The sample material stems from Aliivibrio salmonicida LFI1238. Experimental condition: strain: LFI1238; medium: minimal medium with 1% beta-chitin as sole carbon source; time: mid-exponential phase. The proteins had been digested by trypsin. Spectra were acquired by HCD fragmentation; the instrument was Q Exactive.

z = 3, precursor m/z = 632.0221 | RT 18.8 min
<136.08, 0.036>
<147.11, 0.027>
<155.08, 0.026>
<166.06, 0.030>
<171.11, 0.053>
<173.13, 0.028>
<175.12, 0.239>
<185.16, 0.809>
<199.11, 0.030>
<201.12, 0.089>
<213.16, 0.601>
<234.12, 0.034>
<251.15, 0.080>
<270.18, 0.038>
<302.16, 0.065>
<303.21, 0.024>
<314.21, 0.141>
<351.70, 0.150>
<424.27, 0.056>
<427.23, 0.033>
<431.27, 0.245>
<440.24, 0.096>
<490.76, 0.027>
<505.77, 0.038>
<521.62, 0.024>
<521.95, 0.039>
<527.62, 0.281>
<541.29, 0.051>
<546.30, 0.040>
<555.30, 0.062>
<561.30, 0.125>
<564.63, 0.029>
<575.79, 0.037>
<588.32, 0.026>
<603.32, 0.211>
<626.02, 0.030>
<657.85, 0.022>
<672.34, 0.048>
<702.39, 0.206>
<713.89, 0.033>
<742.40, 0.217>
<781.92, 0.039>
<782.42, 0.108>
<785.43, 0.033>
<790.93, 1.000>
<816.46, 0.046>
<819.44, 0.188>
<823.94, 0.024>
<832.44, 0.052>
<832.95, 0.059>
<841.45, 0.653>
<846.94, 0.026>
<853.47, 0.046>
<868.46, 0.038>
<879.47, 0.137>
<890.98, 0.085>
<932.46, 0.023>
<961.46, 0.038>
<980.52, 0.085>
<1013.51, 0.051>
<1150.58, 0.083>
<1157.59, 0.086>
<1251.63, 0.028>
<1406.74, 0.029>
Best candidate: LVTPGIRPVGSDVGDQKR (confidence 0.99)
Precursor mass error: +0.7 ppm; Intensity explained: 79%; Bonds covered: 13 of 17; Source protein: Orotidine 5'-phosphate decarboxylase (pyrF, B6EIY4); Residues: 175-192; Organism: Aliivibrio salmonicida; Precursor neutral mass: 1893.044 Da; Order taken from the database: I6-R7, P8-V9, G10-D12
Peak identities:
y15 2+ 790.93
a2 185.16
y16 2+ 841.45
b2 213.16
y15 3+ 527.62
y3 431.27
y1 175.12
y14 2+ 742.40
y5 603.32
y6 702.39
y6 2+ 351.70
b3 314.21
y16 3+ 561.30
y15-NH3 2+ 782.42
VT internal 201.12
y11 1157.59
y17 2+ 890.98
y5 2+ 302.16
y16-NH3 2+ 832.95
PGIR internal 424.27
GI internal 171.11
y16-H2O 2+ 832.44
y4 546.30
y15-H2O 2+ 781.92
y9 961.46
y13 2+ 713.89
TP internal 199.11
parent-H2O 3+ 626.02
VT-CO internal 173.13
b12-NH3 2+ 588.32
PG internal 155.08
y2 303.21